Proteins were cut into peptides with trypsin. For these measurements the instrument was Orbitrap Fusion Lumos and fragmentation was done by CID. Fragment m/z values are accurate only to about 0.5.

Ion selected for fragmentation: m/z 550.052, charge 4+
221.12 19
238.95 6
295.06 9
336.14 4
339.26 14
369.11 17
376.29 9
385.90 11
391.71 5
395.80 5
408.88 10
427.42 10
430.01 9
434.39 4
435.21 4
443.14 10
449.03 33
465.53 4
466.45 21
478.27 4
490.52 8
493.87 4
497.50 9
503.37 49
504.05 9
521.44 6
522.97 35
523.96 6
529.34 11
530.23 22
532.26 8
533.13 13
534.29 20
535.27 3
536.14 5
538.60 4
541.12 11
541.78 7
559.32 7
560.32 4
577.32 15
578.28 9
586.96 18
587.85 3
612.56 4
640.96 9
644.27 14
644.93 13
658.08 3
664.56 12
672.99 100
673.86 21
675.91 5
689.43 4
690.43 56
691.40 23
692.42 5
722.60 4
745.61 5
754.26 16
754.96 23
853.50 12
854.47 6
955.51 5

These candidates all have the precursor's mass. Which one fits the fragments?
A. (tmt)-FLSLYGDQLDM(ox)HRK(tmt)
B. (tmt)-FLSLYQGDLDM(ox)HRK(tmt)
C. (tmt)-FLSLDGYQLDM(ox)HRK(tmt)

Option A, (tmt)-FLSLYGDQLDM(ox)HRK(tmt). b and y ion matches: 18 for A, 15 for B and 14 for C.

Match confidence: 99%
What each peak is: y9++ = 672.99, b4 = 690.43, y10+++ = 503.37, y6++ = 522.97, y9+++ = 449.03, y5++ = 466.45, y7++ = 586.96, y10++ = 754.26, b3 or b8++ = 577.32, y8++ = 644.27, b5 = 853.50, y11+++ = 541.12, y4++ = 408.88, y8+++ = 430.01, y1 = 376.29, y2 = 532.26, b3-H2O = 559.32